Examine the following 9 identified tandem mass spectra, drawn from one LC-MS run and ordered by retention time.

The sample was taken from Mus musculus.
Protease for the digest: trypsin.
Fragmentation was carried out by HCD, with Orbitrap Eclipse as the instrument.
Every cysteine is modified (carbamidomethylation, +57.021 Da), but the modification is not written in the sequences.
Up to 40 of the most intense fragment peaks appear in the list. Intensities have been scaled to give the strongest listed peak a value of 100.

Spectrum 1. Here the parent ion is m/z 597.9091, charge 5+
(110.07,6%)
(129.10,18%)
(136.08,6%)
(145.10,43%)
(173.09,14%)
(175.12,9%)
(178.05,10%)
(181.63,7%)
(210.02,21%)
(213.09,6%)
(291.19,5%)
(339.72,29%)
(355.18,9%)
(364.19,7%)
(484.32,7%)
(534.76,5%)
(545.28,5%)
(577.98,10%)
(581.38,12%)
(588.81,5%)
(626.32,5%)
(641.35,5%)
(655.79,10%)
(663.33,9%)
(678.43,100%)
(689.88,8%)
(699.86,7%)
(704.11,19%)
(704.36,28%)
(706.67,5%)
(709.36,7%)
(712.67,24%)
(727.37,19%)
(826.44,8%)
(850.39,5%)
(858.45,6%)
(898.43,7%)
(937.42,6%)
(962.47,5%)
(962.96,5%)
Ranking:
1. TAPSRPTSTVSGQTSNHSGNKPDPPPVLR 0.90
PTMs: none
Mass error: +0.9 ppm
Explained peaks: 110.07: imm H; 145.10: a2; 173.09: b2; 175.12: y1; 213.09: internal-PD; 291.19: y5^2; 339.72: y6^2; 484.32: y4; 581.38: y5; 626.32: internal-PSRPTS; 663.33: y19^3; 678.43: y6; 858.45: y16^2

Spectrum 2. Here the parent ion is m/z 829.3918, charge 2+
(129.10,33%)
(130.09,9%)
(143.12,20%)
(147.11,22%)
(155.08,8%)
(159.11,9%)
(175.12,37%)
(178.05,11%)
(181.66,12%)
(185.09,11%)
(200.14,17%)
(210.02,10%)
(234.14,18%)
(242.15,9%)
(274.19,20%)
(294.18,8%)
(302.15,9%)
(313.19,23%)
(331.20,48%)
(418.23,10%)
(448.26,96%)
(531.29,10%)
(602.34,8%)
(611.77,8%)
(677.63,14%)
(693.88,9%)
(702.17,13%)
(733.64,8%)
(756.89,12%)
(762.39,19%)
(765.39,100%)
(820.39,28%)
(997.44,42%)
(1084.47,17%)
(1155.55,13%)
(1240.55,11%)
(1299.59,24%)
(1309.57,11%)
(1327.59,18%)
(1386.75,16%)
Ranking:
1. RAETFGGYDSVGSPSK 0.90
PTMs: none
Mass error: -3.2 ppm
Explained peaks: 129.10: y1-18; 130.09: y1-17; 147.11: y1; 234.14: y2; 313.19: y3-18; 331.20: y3; 418.23: y4; 611.77: b12-18^2; 820.39: precursor-18^2; 997.44: b9; 1084.47: b10; 1240.55: b12; 1299.59: a13; 1309.57: b13-18; 1327.59: b13

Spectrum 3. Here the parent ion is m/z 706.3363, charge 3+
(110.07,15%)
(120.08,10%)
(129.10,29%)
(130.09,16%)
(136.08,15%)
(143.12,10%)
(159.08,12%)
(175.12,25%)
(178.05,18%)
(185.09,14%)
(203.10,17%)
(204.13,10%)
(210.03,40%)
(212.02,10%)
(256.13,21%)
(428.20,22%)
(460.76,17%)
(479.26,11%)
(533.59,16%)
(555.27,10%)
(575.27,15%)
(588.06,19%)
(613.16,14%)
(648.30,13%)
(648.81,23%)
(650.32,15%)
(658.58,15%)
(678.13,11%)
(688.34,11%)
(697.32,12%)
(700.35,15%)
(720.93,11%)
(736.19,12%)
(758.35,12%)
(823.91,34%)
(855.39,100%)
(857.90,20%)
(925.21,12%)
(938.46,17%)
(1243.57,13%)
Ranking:
1. TTAEPSSSLTSSIPASCHQR 0.90
PTMs: only the fixed ones
Mass error: +0.7 ppm
Explained peaks: 110.07: imm H; 175.12: y1; 185.09: b2-18; 203.10: b2; 256.13: b3-18; 428.20: y7^2; 855.39: y7; 857.90: y16^2; 1243.57: y11

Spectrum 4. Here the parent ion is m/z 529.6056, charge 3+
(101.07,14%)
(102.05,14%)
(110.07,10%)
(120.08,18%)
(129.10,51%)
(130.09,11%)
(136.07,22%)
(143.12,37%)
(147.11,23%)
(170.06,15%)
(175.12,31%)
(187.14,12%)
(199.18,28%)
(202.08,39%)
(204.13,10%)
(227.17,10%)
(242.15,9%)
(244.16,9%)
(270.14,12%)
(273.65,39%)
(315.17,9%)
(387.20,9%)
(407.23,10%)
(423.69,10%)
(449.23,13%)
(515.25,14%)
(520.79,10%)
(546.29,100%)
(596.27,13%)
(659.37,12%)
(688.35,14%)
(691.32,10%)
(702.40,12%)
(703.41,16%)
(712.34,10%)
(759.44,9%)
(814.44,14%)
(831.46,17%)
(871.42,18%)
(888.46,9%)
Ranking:
1. SNLPATAGSEIPGGSTK 0.90
PTMs: none
Mass error: +0.1 ppm
Explained peaks: 102.05: imm E; 129.10: y1-18; 130.09: y1-17; 147.11: y1; 202.08: b2; 270.14: internal-PAT; 273.65: y6^2; 315.17: b3; 449.23: y5; 546.29: y6; 659.37: y7

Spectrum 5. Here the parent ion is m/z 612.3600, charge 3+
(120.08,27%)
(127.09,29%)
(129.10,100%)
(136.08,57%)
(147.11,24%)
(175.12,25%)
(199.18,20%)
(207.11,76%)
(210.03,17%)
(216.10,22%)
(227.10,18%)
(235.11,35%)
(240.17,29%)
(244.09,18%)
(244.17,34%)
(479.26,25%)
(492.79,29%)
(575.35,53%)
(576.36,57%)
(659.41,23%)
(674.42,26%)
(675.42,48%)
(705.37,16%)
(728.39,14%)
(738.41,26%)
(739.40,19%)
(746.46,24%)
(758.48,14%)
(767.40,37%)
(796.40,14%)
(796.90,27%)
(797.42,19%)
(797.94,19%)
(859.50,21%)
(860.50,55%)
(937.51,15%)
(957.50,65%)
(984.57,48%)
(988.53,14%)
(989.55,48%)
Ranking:
1. LKGPDINLPEVSVKTPK 0.90
PTMs: none
Mass error: +1.0 ppm
Explained peaks: 129.10: y1-18; 147.11: y1; 244.17: y2; 492.79: y9^2; 659.41: y6; 738.41: b7; 758.48: y7; 984.57: y9

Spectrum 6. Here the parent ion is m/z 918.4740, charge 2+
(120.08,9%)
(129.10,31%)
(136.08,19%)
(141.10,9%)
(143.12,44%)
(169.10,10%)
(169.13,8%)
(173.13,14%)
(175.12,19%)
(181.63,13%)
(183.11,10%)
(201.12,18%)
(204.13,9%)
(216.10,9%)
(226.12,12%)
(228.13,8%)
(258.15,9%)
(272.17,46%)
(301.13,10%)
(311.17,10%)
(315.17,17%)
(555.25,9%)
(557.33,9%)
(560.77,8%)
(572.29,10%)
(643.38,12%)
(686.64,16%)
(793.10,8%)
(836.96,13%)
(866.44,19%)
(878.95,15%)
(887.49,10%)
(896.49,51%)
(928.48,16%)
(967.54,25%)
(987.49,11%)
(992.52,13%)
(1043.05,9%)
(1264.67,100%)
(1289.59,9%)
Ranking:
1. SLNWAPAEAPPLNTAQR 0.90
PTMs: none
Mass error: +0.5 ppm
Explained peaks: 141.10: internal-AP-28; 169.10: internal-AP; 173.13: a2; 175.12: y1; 183.11: b2-18; 201.12: b2; 216.10: internal-NT; 228.13: internal-LN; 301.13: internal-NW; 315.17: b3; 555.25: b5-17; 572.29: b5; 866.44: y16-17^2; 896.49: y8; 967.54: y9; 1264.67: y12

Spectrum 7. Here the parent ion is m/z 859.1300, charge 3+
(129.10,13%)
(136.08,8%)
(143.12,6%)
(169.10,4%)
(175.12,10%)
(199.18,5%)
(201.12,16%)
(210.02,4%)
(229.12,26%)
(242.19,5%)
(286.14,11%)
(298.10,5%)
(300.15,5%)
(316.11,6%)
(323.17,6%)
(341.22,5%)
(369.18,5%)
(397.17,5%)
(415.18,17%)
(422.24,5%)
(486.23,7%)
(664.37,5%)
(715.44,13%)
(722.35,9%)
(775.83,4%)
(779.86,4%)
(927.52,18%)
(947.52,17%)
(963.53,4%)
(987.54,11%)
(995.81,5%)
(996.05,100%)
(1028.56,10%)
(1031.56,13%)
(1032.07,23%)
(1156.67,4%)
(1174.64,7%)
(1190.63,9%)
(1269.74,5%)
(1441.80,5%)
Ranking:
1. VEADVAPPQVQGDLKTPDLSVQLR 0.99
PTMs: none
Mass error: +1.1 ppm
Explained peaks: 169.10: internal-AP; 175.12: y1; 201.12: a2; 229.12: b2; 242.19: internal-LK; 286.14: internal-ADV; 298.10: internal-EAD-18; 300.15: b3; 316.11: internal-EAD; 323.17: internal-PPQ; 341.22: internal-VQL; 397.17: b4-18; 415.18: b4; 422.24: internal-PPQV; 715.44: y6; 927.52: y8; 947.52: y17^2; 987.54: y18-17^2; 996.05: y18^2; 1028.56: y9; 1031.56: y19^2; 1032.07: y19^2 isotope; 1156.67: y10; 1269.74: y11; 1441.80: y13

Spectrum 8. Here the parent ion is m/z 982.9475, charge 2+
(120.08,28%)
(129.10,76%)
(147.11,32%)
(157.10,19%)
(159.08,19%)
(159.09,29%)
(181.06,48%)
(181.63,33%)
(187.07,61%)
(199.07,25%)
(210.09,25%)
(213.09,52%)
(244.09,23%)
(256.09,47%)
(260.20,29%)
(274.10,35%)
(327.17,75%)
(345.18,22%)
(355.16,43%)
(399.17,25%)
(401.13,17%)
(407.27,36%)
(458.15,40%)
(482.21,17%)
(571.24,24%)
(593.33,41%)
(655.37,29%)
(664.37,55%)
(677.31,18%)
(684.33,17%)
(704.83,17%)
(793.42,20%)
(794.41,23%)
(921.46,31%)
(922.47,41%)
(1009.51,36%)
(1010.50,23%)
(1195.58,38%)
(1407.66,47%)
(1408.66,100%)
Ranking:
1. ESGVGEPDWSGAEAGEFLK 0.90
PTMs: none
Mass error: +0.3 ppm
Explained peaks: 120.08: imm F; 129.10: y1-18; 147.11: y1; 159.09: imm W; 199.07: b2-18; 256.09: b3-18; 260.20: y2; 274.10: b3; 355.16: b4-18; 399.17: internal-PDW; 407.27: y3; 593.33: y5; 664.37: y6; 793.42: y7; 921.46: y9

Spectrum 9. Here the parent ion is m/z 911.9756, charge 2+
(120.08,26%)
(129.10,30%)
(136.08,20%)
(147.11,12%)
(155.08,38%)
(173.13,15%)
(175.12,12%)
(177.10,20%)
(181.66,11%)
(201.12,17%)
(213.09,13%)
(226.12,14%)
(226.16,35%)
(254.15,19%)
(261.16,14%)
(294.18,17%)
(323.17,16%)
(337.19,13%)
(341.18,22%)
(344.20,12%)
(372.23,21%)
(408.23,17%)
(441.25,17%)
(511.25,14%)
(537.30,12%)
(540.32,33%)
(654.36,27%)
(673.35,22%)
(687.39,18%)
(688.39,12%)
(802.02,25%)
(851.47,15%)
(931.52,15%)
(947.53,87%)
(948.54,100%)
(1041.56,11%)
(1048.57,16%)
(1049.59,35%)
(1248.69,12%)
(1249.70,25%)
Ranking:
1. SSM(ox)PGVSLTPPVFVFNK 0.85
PTMs: oxidation on M3
Mass error: +1.7 ppm
Explained peaks: 120.08: imm F; 129.10: y1-18; 147.11: y1; 254.15: internal-PGV; 261.16: y2; 294.18: internal-PPV; 341.18: internal-PGVS; 344.20: internal-PVF; 408.23: y3; 441.25: internal-PPVF; 511.25: b6-64; 540.32: internal-PPVFV; 654.36: y5; 947.53: y8; 948.54: y8 isotope; 1248.69: y11